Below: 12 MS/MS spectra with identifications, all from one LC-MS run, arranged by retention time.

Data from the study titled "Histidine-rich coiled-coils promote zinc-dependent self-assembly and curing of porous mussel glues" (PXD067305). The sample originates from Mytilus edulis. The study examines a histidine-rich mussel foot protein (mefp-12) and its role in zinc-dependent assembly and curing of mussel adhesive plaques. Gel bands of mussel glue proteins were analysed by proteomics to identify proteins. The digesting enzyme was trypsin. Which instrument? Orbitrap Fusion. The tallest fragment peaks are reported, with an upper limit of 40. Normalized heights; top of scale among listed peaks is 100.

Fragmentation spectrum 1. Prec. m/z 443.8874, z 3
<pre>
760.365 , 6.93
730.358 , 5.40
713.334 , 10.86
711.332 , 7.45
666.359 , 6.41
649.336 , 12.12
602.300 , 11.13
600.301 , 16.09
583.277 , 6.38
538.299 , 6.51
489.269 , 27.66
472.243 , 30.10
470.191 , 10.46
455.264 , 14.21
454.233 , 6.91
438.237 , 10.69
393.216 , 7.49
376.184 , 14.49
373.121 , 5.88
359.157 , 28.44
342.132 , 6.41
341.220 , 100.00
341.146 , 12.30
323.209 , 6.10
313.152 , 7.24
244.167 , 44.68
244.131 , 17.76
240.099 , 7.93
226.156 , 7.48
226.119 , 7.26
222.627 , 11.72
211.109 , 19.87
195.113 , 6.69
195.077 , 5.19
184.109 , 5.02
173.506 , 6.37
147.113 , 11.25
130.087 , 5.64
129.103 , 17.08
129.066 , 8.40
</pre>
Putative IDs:
#1 KDDIQQM[+15.9949]NPPK (90%)
#2 KDDLQQM[+15.9949]NPPK (5%)
These differ only by I and L, which have the same mass.
PTMs: oxidation on M7 | Error: +0.7 ppm | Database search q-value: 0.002
What each peak is, taking the likeliest candidate:
mz,ion
129.103,y_1-H2O
130.087,y_1-NH3
147.113,y_1
195.113,int(PP)
226.119,b_2-H2O
226.156,y_2-H2O
244.131,b_2
244.167,y_2
323.209,y_3-H2O
341.146,b_3-H2O
341.220,y_3
342.132,b_3-NH3
359.157,b_3
438.237,y_4-NH3
454.233,b_4-H2O
455.264,y_4
472.243,b_4
538.299,y_5-CH4SO
583.277,b_5-NH3
600.301,b_5
602.300,y_5
666.359,y_6-CH4SO
711.332,b_6-NH3
713.334,y_6-NH3
730.358,y_6

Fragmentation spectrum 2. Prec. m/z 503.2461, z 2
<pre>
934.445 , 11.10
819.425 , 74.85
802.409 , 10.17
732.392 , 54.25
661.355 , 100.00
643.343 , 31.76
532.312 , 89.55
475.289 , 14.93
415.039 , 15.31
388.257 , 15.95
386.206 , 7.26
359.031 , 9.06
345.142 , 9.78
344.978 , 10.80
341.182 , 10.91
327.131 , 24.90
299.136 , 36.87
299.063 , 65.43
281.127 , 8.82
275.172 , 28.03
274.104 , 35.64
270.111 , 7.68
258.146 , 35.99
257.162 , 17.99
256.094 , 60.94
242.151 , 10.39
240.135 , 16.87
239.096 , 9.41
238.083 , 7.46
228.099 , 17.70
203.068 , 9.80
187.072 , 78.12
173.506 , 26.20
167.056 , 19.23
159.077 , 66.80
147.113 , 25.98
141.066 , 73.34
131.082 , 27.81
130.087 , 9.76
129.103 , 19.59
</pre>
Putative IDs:
#1 ADSAEGSLQK (99%)
PTMs: none | Error: +0.2 ppm | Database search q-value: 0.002
What each peak is:
mz,ion
129.103,y_1-H2O
130.087,y_1-NH3
147.113,y_1
159.077,a_2
187.072,b_2
203.068,int(DS)
242.151,int(LQ)
256.094,b_3-H2O
257.162,y_2-H2O
258.146,y_2-NH3
274.104,b_3
275.172,y_2
327.131,b_4-H2O
345.142,b_4
386.206,int(GSLQ)
388.257,y_3
475.289,y_4
532.312,y_5
643.343,y_6-H2O
661.355,y_6
732.392,y_7
819.425,y_8
934.445,y_9

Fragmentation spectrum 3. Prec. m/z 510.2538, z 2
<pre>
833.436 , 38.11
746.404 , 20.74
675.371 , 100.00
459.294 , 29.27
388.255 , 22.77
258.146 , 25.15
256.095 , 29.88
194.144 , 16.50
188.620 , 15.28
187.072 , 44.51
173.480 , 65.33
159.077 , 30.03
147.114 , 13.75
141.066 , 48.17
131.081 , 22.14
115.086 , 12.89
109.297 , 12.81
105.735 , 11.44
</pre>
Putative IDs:
#1 ADSADTALQK (99%)
PTMs: none | Error: -0.1 ppm | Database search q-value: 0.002 | Protein match: MYH6_7 (MEDL_36671, A0A8S3SYT5)
What each peak is:
mz,ion
147.114,y_1
159.077,a_2
187.072,b_2
256.095,b_3-H2O
258.146,y_2-NH3
388.255,y_3
459.294,y_4
675.371,y_6
746.404,y_7
833.436,y_8

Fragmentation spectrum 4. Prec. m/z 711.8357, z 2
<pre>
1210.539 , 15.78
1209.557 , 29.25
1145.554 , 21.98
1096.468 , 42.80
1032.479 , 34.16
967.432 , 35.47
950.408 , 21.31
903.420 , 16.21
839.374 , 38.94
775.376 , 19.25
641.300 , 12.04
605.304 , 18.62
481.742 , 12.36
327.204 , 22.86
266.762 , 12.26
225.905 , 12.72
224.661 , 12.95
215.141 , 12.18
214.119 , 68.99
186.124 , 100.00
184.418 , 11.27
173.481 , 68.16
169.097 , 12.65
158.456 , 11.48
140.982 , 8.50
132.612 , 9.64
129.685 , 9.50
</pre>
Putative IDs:
#1 NVIEQSM[+15.9949]NTQSR (90%)
PTMs: oxidation on M7 | Error: -0.0 ppm | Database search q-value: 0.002 | Protein match: Uncharacterized protein (MEDL_48358, A0A8S3TQ41)
What each peak is:
mz,ion
186.124,a_2
214.119,b_2
327.204,b_3
605.304,y_5
775.376,y_7-CH4SO
839.374,y_7
950.408,y_8-NH3
967.432,y_8
1032.479,y_9-CH4SO
1096.468,y_9
1145.554,y_10-CH4SO
1209.557,y_10

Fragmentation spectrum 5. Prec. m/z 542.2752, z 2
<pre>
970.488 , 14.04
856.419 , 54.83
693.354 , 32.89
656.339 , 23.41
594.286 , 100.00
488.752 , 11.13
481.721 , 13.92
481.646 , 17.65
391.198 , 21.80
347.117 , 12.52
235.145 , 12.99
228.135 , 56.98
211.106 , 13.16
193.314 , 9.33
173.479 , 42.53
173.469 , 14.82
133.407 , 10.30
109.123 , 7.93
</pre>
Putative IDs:
#1 INYVSGSSTR (90%)
PTMs: none | Error: +0.2 ppm | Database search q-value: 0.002 | Protein match: COL6A (MEDL_55979, A0A8S3UC33)
What each peak is:
mz,ion
211.106,b_2-NH3
228.135,b_2
391.198,b_3
594.286,y_6
693.354,y_7
856.419,y_8

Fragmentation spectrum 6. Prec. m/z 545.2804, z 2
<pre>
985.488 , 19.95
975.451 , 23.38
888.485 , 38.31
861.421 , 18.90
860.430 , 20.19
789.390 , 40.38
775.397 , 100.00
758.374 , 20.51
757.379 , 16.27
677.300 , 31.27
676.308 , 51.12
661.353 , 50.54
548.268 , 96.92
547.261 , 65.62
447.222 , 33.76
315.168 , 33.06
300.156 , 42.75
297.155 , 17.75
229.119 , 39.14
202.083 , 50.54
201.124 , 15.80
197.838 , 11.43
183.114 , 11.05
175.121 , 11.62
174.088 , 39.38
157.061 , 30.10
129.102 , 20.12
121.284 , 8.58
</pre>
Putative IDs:
#1 NSLNLTGNEK (95%)
PTMs: none | Error: +0.0 ppm | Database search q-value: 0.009 | Protein match: CROCC (MEDL_61860, A0A8S3V647)
What each peak is:
mz,ion
129.102,y_1-H2O
174.088,a_2
183.114,int(SL-H2O)
201.124,int(SL)
202.083,b_2
297.155,b_3-H2O
315.168,b_3
447.222,y_4
548.268,y_5
661.353,y_6
757.379,y_7-H2O
758.374,y_7-NH3
775.397,y_7
888.485,y_8

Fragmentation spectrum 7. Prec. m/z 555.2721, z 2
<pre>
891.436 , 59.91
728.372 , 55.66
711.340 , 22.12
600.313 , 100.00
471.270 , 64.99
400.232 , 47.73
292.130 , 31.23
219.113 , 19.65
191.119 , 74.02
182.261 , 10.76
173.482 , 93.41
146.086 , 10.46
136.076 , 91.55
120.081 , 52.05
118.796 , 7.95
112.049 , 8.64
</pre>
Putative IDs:
#1 AFYQEAPQR (99%)
PTMs: none | Error: -0.5 ppm | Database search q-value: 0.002 | Protein match: Transglutaminase-like domain-containing protein (MEDL_2369, A0A8S3PUC9)
What each peak is:
mz,ion
120.081,imm F
136.076,imm Y
191.119,a_2
219.113,b_2
292.130,int(YQ)
400.232,y_3
471.270,y_4
600.313,y_5
711.340,y_6-NH3
728.372,y_6
891.436,y_7

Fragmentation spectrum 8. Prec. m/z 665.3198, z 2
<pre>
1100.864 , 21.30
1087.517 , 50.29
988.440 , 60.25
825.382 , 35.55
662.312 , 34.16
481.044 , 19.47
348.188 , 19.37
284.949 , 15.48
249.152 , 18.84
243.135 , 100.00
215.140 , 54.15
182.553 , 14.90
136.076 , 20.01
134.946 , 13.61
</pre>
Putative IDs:
#1 IEVYYNEASGGK (90%)
PTMs: none | Error: +0.2 ppm | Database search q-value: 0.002
What each peak is:
mz,ion
136.076,imm Y
215.140,a_2
243.135,b_2
348.188,y_4
662.312,y_7
825.382,y_8
988.440,y_9
1087.517,y_10

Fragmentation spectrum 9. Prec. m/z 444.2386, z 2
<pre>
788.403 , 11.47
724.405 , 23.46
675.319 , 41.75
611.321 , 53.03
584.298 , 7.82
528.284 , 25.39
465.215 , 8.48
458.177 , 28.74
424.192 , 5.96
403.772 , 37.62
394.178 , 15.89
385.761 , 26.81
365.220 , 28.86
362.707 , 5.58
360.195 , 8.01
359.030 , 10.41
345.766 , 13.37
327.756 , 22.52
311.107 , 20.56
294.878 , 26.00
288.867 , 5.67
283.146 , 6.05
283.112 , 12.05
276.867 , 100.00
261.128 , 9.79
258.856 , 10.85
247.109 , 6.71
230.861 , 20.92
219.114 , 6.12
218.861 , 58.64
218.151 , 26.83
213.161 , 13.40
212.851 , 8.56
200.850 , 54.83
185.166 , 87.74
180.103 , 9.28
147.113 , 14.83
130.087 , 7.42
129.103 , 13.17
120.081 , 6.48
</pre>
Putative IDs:
#1 VIM[+15.9949]YFAK (99%)
PTMs: oxidation on M3 | Error: +0.4 ppm | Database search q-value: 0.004
What each peak is:
mz,ion
120.081,imm F
129.103,y_1-H2O
130.087,y_1-NH3
147.113,y_1
185.166,a_2
213.161,b_2
218.151,y_2
360.195,b_3
365.220,y_3
424.192,int(IM[+15.9949]Y)
458.177,int(M[+15.9949]YF)
528.284,y_4
611.321,y_5-CH4SO
675.319,y_5
724.405,y_6-CH4SO
788.403,y_6

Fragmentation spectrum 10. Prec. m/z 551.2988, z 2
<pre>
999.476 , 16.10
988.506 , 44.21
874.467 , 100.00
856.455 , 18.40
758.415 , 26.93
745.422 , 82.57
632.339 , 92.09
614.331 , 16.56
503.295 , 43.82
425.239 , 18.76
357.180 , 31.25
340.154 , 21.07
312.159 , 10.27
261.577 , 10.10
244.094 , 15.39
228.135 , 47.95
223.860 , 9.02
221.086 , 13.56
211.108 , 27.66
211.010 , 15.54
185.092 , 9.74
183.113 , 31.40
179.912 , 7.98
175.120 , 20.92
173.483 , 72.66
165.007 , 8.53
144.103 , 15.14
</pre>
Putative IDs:
#1 LNELENTLR (99%)
PTMs: none | Error: +0.4 ppm | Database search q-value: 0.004 | Protein match: MYH9s (MEDL_12485, A0A8S3QQ76)
What each peak is:
mz,ion
175.120,y_1
211.108,b_2-NH3
228.135,b_2
244.094,int(NE)
340.154,b_3-NH3
357.180,b_3
503.295,y_4
614.331,y_5-H2O
632.339,y_5
745.422,y_6
856.455,y_7-H2O
874.467,y_7
988.506,y_8

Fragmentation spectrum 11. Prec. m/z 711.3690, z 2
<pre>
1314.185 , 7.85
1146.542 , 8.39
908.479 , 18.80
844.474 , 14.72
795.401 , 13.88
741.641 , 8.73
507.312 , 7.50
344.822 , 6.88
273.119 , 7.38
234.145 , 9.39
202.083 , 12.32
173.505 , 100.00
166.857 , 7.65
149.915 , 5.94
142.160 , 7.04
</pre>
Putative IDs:
#1 SGGAQLLSDM[+15.9949]IVSK (90%)
PTMs: oxidation on M10 | Error: +0.2 ppm | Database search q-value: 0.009
What each peak is:
mz,ion
202.083,b_3
234.145,y_2
273.119,b_4
795.401,y_7
844.474,y_8-CH4SO
908.479,y_8

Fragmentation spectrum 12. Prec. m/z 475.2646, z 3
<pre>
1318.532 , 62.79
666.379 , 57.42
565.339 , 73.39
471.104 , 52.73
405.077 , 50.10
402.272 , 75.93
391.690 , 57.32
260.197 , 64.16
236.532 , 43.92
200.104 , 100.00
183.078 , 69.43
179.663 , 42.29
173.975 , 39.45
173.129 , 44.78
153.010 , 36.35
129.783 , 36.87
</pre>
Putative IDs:
#1 AQLSSLSATYAALK (90%)
PTMs: none | Error: +0.1 ppm | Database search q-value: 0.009 | Protein match: Paramyosin (MEDL_24660, A0A8S3RM96)
What each peak is:
mz,ion
183.078,b_2-NH3
200.104,b_2
260.197,y_2
402.272,y_4
565.339,y_5
666.379,y_6